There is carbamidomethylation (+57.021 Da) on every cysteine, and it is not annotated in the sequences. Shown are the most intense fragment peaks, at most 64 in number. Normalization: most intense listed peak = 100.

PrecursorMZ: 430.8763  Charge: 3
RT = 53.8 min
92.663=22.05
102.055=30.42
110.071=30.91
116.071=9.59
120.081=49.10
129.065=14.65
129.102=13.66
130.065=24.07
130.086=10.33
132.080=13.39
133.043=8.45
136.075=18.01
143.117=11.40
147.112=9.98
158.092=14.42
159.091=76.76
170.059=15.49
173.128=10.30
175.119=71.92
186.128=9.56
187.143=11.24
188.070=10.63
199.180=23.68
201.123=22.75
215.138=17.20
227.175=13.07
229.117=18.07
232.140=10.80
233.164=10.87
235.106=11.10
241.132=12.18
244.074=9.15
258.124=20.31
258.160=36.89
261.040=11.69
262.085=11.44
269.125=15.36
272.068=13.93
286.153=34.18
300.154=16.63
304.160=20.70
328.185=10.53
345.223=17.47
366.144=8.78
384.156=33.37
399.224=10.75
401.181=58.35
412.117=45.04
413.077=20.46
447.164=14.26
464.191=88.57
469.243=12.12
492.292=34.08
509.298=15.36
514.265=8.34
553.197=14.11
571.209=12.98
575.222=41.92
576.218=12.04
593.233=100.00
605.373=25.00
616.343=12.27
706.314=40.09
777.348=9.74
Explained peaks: 593.233 = y(4), 464.191 = y(3), 159.091 = imm W, 175.119 = y(1), 401.181 = b(3), 575.222 = y(4)-H2O, 706.314 = y(5), 258.160 = a(2), 286.153 = b(2), 102.055 = imm E, 201.123 = internal DI-CO, 304.160 = y(2), 229.117 = internal DI, 300.154 = internal DIA, 158.092 = y(1)-NH3, 447.164 = y(3)-NH3, 399.224 = internal VDIA, 328.185 = internal VDI, 777.348 = y(6), 133.043 = imm C(cam), 514.265 = b(4)
Proposed peptide: WVDIALECER
Assignment confidence: near certain, 99%
Molecular formula: C56H87N15O18S; Theoretical neutral mass: 1289.6074 Da; Precursor mass error: -0.3 ppm; Cleavages seen: 8 of 9; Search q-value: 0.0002; Stretches of unproven order: W1-V2

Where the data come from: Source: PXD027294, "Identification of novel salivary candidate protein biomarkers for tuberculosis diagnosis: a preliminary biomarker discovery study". Sample species: Homo sapiens. Experimental condition: material: saliva. Digestion protease: trypsin. Instrument: Q Exactive (fragmentation by HCD).